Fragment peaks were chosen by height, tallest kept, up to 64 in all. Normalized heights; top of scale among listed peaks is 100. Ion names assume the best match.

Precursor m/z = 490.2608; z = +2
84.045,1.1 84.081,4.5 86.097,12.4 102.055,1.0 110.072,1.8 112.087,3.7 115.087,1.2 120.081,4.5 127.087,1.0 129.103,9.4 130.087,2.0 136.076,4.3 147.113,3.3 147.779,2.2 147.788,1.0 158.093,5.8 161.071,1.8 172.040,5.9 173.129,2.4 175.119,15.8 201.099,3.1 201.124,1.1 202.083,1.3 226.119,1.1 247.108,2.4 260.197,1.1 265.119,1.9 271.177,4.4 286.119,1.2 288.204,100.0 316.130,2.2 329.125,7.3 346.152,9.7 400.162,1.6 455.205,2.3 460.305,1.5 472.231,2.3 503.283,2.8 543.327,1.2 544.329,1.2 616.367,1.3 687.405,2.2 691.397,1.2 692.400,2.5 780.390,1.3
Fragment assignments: no assignments
Sequence: unknown
Observed mass: 978.507 Da

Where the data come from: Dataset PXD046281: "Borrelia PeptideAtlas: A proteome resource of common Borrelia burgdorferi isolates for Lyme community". Sample species: Borreliella burgdorferi.